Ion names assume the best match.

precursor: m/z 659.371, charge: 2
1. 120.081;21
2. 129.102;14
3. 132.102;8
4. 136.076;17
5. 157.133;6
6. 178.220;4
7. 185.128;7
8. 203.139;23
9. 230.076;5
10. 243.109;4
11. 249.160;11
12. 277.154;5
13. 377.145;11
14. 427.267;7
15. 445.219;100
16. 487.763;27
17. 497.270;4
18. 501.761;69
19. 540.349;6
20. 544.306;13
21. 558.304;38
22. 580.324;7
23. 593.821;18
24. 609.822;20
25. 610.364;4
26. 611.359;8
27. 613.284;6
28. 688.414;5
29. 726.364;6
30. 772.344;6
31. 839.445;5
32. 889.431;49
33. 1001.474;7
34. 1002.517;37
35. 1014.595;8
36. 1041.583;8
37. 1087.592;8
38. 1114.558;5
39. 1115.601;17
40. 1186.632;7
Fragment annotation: 132.102 = y1 +L, 203.139 = y2 +A, 1041.583 = y9, 277.154 = b2 +YL, 580.324 = b4 +FR, 889.431 = b7 +HGD, 445.219 = b7^2, 1002.517 = b8 +I, 501.761 = b8^2, 1115.601 = b9 +L, 558.304 = b9^2, 1186.632 = b10 +A, 593.821 = b10^2, 185.128 = y2-H2O, 249.160 = a2, 120.081 = immonium F, 136.076 = immonium Y
Top candidate: YLFRHGDILAL (very high)
Mods: none
Source protein: 7-alpha-hydroxycholest-4-en-3-one 12-alpha-hydroxylase (CYP8B1, Q9UNU6)
Precursor neutral mass: 1316.727 Da

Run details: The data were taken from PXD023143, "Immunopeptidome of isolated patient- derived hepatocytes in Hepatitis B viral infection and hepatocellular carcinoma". The sample was sourced from Homo sapiens. Sample conditions: extract: HLA-I bound peptides (immunoprecipitation). Digestion: none; peptides measured without protease treatment. These are HCD spectra acquired on Orbitrap Fusion Lumos.